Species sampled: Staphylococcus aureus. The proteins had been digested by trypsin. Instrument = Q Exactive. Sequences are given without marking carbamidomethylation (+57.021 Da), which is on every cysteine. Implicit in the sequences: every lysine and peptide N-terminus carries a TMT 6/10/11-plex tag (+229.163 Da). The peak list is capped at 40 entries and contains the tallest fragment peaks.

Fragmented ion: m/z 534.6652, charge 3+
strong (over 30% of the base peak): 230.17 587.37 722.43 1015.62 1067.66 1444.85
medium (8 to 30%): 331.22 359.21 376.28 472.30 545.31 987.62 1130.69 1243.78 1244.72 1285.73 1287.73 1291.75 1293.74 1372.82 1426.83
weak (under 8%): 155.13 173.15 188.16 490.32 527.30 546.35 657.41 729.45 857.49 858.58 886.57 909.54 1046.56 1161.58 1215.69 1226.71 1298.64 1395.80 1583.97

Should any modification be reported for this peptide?
No, none.

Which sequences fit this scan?
EIGKEPNK, very strong

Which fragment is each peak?
230.17,whole tag
331.22,a1
359.21,b1
376.28,y1
472.30,b2
490.32,y2
587.37,y3
657.41,int(IGKE)
858.58,a4
886.57,b4
987.62,a5
1015.62,b5
1130.69,y6
1226.71,b7
1243.78,y7

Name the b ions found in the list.
b1, b2, b4, b5 and b7.